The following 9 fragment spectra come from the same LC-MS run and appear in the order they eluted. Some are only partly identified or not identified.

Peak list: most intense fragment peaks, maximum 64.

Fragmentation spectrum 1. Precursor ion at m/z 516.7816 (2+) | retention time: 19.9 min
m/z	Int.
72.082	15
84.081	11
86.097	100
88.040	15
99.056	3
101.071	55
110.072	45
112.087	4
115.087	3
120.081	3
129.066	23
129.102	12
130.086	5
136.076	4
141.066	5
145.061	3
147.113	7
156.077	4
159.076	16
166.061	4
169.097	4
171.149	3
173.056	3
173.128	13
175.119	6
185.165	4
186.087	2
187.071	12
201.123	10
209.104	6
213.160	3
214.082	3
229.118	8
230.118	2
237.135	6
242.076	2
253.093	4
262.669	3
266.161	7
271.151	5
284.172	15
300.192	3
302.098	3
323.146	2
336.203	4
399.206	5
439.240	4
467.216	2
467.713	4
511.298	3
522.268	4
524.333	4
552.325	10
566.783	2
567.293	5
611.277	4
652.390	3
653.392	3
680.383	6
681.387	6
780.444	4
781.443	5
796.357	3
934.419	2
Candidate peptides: unknown

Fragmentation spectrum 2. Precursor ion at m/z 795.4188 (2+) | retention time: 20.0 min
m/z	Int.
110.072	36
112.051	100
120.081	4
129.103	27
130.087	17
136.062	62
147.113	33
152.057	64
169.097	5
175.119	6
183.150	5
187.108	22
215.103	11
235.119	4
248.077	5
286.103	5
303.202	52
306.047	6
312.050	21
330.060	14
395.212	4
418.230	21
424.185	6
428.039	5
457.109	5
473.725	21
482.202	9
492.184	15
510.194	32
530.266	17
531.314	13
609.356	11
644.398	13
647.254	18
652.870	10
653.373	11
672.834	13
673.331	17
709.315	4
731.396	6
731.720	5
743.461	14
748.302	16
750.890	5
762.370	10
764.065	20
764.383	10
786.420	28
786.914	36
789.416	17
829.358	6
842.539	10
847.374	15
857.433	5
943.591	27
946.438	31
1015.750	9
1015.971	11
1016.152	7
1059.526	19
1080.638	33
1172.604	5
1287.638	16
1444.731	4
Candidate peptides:
  (+27.99)-GAESHHTVVLIDGVK [tentative]
Fragment annotation: immonium H = 110.072, y1-H2O = 129.103, y1-NH3 = 130.087, y1 = 147.113, b3 = 286.103, y3 = 303.202, y4 = 418.230, b8²⁺ = 424.185, b9²⁺ = 473.725, a5 = 482.202, b5-H2O = 492.184, b5 = 510.194, b10²⁺ = 530.266, y5 = 531.314, y11²⁺ = 609.356, y6 = 644.398, b6 = 647.254, y12²⁺ = 652.870, y12²⁺ M+1 = 653.373, b13²⁺ = 672.834, b13²⁺ M+1 = 673.331, y7 = 743.461, b7 = 748.302, p-H2O²⁺ = 786.420, p-NH3²⁺ = 786.914, b8-H2O = 829.358, y8 = 842.539, b8 = 847.374, y9 = 943.591, b9 = 946.438, b10 = 1059.526, y10 = 1080.638, b11 = 1172.604, b12 = 1287.638

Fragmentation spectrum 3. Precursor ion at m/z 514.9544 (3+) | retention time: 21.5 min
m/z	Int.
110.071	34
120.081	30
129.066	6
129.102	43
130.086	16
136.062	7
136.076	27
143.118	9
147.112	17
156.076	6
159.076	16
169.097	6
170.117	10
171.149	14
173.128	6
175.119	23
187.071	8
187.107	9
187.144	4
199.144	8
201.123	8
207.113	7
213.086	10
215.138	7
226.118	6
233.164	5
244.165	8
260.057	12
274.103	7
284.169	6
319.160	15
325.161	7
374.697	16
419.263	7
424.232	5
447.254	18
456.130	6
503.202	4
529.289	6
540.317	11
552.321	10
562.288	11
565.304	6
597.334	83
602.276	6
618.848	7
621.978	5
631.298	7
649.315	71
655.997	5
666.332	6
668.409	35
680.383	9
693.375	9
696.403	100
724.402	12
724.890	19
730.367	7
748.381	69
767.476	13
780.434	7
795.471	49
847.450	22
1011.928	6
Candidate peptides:
  (+27.99)-RILEGVVVSDKGDK [leaning]
Fragment annotation: y1-H2O = 129.102, y1-NH3 = 130.086, y1 = 147.112, internal EG-CO = 159.076, internal VS-H2O = 169.097, internal VV-CO = 171.149, internal EG = 187.071, internal VS = 187.107, internal VV = 199.144, y3 = 319.160, y6²⁺ = 325.161, y7²⁺ = 374.697, y8²⁺ = 424.232, y4 = 447.254, b4 = 540.317, y5 = 562.288, b5 = 597.334, y6-H2O = 631.298, y6 = 649.315, a6 = 668.409, b6 = 696.403, y7-H2O = 730.367, y7 = 748.381, a7 = 767.476, b7 = 795.471, y8 = 847.450

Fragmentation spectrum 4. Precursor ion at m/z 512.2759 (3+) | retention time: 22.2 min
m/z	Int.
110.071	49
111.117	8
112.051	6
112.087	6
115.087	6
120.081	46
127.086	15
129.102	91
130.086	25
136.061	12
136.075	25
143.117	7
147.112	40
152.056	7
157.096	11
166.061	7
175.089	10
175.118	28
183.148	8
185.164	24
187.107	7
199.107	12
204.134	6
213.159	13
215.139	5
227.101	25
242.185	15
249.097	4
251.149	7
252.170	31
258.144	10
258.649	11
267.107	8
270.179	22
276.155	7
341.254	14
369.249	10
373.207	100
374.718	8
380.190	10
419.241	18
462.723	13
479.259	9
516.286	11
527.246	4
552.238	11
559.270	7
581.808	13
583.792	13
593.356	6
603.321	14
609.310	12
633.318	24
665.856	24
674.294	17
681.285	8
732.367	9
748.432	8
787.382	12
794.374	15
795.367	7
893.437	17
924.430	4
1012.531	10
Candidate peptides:
  (+27.99)-KIVIEHLDADPEK [fairly confident]
Fragment annotation: immonium H = 110.071, a1 = 129.102, y1-NH3 = 130.086, y1 = 147.112, b1 = 157.096, internal IV-CO = 185.164, y3²⁺ = 187.107, internal PE-CO = 199.107, internal IV = 213.159, internal PE = 227.101, a2 = 242.185, internal EH-H2O = 249.097, internal HL = 251.149, b2-H2O = 252.170, y2-H2O = 258.144, internal EH = 267.107, b2 = 270.179, y2 = 276.155, a3 = 341.254, b3 = 369.249, y3 = 373.207, b6²⁺ = 374.718, internal IEH = 380.190, y8²⁺ = 462.723, internal VIEH = 479.259, y9²⁺ = 527.246, y5 = 559.270, b10²⁺ = 581.808, y10²⁺ = 583.792, b5-H2O = 593.356, y11²⁺ = 633.318, y6 = 674.294, b6 = 748.432, y7 = 787.382, y8 = 924.430

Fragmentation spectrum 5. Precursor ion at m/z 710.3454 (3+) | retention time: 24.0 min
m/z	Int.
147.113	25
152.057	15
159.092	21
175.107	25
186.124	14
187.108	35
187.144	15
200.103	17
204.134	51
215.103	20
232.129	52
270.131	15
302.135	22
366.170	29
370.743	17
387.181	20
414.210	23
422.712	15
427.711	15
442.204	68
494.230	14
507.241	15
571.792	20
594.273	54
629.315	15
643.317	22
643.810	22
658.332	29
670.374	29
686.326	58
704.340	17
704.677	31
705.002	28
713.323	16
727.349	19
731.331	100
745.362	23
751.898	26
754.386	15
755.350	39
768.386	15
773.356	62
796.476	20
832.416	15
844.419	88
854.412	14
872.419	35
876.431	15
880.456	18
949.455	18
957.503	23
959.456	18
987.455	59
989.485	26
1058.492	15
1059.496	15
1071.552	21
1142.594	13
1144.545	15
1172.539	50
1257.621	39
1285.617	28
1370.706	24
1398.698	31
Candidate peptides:
  (+27.99)-RGEAPFSVDANLLHSSSEGK [leaning]
Fragment annotation: y1 = 147.113, y2-H2O = 186.124, y2-NH3 = 187.108, y2 = 204.134, internal VD = 215.103, b5²⁺ = 270.131, internal SVD = 302.135, y7²⁺ = 366.170, b7²⁺ = 387.181, a4 = 414.210, y8²⁺ = 422.712, b8-H2O²⁺ = 427.711, b4 = 442.204, b9²⁺ = 494.230, y5 = 507.241, y11²⁺ = 571.792, y6 = 594.273, y12²⁺ = 629.315, b12²⁺ = 643.317, a6 = 658.332, b6 = 686.326, p-H2O³⁺ = 704.340, p-NH3³⁺ = 704.677, y7-H2O = 713.323, y7 = 731.331, a7 = 745.362, b7-H2O = 755.350, b14²⁺ = 768.386, b7 = 773.356, y8 = 844.419, b8-H2O = 854.412, b8 = 872.419, y9 = 957.503, a9 = 959.456, b9 = 987.455, b10 = 1058.492, b10 M+1 = 1059.496, y10 = 1071.552, y11 = 1142.594, a11 = 1144.545, b11 = 1172.539, y12 = 1257.621, b12 = 1285.617, a13 = 1370.706, b13 = 1398.698

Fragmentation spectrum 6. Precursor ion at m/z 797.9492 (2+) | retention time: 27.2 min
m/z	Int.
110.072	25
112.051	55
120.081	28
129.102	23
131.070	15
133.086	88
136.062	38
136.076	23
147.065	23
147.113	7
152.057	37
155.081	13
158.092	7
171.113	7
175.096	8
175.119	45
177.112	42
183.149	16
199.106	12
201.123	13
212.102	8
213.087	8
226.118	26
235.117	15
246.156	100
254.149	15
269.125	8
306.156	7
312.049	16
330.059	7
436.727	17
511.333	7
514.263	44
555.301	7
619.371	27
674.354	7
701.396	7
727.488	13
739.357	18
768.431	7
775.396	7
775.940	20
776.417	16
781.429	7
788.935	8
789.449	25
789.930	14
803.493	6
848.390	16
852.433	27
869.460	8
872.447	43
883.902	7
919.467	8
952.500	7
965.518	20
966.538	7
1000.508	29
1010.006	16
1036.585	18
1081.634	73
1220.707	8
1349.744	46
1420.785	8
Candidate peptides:
  (+27.99)-TVERPAVIAAIAEAR [doubtful]
Fragment annotation: y1-NH3 = 158.092, y1 = 175.119, a2 = 201.123, y2 = 246.156, b4 = 514.263, y12²⁺ = 619.371, y7 = 701.396, b7 = 781.429, p-H2O²⁺ = 788.935, p-NH3²⁺ = 789.449, b10 = 1036.585, y11 = 1081.634, b12 = 1220.707, b13 = 1349.744, b14 = 1420.785

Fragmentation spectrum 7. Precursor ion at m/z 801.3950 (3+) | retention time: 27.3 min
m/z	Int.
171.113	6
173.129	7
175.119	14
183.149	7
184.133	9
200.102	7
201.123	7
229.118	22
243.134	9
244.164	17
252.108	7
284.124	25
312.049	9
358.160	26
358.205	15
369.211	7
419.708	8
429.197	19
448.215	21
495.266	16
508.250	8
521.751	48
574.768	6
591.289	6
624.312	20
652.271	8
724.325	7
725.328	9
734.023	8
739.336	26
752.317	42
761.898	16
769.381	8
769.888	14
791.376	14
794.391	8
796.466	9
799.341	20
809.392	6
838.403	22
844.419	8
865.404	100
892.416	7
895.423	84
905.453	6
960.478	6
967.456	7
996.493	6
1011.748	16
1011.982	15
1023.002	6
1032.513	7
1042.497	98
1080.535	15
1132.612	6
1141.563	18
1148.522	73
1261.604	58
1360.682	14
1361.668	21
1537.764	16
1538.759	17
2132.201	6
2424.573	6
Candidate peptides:
  (+27.99)-SLEAEGHIPGELVFGVDEHNPK [fairly confident]
Fragment annotation: a2 = 201.123, b2 = 229.118, internal LE = 243.134, y2 = 244.164, internal HN = 252.108, internal PGE = 284.124, b3 = 358.160, y3 = 358.205, y7²⁺ = 419.708, b4 = 429.197, y8²⁺ = 448.215, y4 = 495.266, y9²⁺ = 521.751, b11²⁺ = 574.768, y5 = 624.312, a7 = 724.325, y6 = 739.336, b7 = 752.317, y14²⁺ = 769.381, y14²⁺ M+1 = 769.888, y7 = 838.403, b8 = 865.404, y8 = 895.423, y9 = 1042.497, y10 = 1141.563, b11 = 1148.522, b12 = 1261.604, b13 = 1360.682, y14 = 1537.764, y14 M+1 = 1538.759

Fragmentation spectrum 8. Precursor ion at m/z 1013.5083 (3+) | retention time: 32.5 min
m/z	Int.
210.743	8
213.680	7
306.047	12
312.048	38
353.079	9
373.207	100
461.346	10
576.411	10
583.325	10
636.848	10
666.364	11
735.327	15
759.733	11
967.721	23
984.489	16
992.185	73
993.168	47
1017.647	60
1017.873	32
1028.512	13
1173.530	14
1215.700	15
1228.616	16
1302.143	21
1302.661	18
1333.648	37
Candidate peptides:
  (+27.99)-LGRLDAIAM(+15.99)EAAEQTGRLDVPEVADPEK [doubtful]
Fragment annotation: y3 = 373.207, b5 = 583.325, b19²⁺ = 1028.512, y23²⁺ = 1228.616, b25²⁺ = 1333.648

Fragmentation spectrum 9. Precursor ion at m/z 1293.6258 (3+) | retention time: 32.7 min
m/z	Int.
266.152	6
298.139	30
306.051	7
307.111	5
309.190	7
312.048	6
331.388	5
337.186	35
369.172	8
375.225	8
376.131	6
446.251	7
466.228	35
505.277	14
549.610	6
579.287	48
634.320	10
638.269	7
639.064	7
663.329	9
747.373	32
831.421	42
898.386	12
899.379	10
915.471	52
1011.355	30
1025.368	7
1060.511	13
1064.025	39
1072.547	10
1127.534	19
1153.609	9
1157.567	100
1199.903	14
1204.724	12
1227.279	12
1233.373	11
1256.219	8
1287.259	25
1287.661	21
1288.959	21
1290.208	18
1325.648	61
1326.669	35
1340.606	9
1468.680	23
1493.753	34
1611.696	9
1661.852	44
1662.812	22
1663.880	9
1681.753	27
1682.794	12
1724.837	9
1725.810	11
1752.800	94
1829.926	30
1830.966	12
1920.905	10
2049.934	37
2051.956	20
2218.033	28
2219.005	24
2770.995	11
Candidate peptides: unknown

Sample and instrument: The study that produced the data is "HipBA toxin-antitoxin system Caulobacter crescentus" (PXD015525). The sample was sourced from Caulobacter vibrioides NA1000. Conditions of this sample: strain: NA1000; material: cells; genotype: wild type; time: exponential phase; medium: PYE; extract: SCX fraction, IMAC phosphopeptide enrichment. The enzyme used for digestion was trypsin. The peptide ions were fragmented by HCD; the mass spectrometer was Q Exactive.